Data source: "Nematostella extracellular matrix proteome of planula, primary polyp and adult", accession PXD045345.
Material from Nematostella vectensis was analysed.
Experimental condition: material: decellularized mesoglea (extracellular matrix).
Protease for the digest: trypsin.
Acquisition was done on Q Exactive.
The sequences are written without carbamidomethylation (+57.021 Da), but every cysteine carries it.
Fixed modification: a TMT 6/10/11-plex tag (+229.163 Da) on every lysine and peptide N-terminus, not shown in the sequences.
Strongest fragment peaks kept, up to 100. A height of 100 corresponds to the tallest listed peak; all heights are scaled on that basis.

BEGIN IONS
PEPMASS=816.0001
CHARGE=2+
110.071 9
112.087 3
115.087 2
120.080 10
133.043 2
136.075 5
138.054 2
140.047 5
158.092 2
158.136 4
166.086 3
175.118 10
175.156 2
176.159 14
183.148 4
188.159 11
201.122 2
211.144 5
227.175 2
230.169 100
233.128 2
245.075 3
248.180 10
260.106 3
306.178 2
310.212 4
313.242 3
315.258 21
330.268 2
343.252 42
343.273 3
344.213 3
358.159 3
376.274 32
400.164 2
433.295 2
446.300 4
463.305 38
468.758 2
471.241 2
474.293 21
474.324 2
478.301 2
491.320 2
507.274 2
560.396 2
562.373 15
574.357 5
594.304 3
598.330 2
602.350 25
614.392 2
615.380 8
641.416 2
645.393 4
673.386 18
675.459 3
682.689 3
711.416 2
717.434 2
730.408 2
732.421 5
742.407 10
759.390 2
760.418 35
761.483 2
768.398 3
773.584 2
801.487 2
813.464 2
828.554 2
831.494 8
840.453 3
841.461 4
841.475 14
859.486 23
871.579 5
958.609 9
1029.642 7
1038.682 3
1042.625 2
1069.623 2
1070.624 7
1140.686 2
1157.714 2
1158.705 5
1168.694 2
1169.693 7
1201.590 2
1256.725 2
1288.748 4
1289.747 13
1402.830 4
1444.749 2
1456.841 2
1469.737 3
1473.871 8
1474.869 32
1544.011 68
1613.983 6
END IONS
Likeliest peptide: LMQASVPLVSK
Probability correct: 0.99
Modifications: only the fixed ones
Elemental formula: C68[13C]8H133N15[15N]2O19S
Calculated mass: 1629.9893 Da
Error: -2.3 ppm
Share of listed intensity explained: 58%
Cleavages seen: 10 of 10
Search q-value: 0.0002
From protein: Peptidase S1 domain-containing protein (NEMVEDRAFT_v1g85362, A7RKX5)
Location: 148-158
Neutral mass: 1629.986 Da
Fragment matches: 183.148 is int(PL-CO); 211.144 is int(PL); 230.169 is cleaved tag; 260.106 is int(MQ); 310.212 is int(VPL); 315.258 is a1; 343.252 is b1; 376.274 is y1; 446.300 is a2; 463.305 is y2; 474.293 is b2; 562.373 is y3; 574.357 is a3; 602.350 is b3; 645.393 is a4; 673.386 is b4; 675.459 is y4; 732.421 is a5; 742.407 is b5-H2O; 760.418 is b5; 831.494 is a6; 841.475 is b6-H2O; 859.486 is b6; 871.579 is y6; 958.609 is y7; 1029.642 is y8; 1069.623 is b8; 1140.686 is y9-NH3; 1157.714 is y9; 1168.694 is b9; 1288.748 is y10